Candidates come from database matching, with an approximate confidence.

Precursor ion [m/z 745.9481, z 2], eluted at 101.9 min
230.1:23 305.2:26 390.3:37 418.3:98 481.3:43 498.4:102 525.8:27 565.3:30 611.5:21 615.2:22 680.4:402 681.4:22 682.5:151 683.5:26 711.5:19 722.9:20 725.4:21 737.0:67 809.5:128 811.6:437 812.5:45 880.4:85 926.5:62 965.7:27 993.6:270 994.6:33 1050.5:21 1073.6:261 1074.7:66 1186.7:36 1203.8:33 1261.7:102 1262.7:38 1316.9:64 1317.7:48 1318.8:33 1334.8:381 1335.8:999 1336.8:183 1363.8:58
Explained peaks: 390.3 a1, 418.3 b1, 481.3 y4-NH3, 498.4 y4, 565.3 b2, 611.5 y5, 680.4 b3, 681.4 b3 M+1, 682.5 y6, 683.5 y6 M+1, 737.0 parent-H2O++, 809.5 b4, 811.6 y7, 812.5 y7 M+1, 880.4 b5, 926.5 y8, 993.6 b6, 994.6 b6 M+1, 1073.6 y9, 1074.7 y9 M+1, 1186.7 b8-NH3, 1203.8 b8, 1316.9 b9, 1317.7 b9 M+1
Assignment: [TMTpro]-LFDEALPLLR
Chance of being right: 99%
Other contenders: none
Formula: C64[13C]7H116N14[15N]2O18; Theoretical neutral mass: 1489.8829 Da; Mass error: -0.8 ppm; Bonds covered: 8 of 9; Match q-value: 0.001; Precursor neutral mass: 1489.882 Da

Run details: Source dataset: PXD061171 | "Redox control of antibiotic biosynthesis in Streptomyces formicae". Species: Streptomyces formicae. Recorded for this sample: material: whole-cell biomass; medium: SFM agar; time: 5 days growth. Proteolysis: trypsin. Acquired on Orbitrap Eclipse with CID. Fragments were measured at unit resolution, so match them within 0.5 m/z.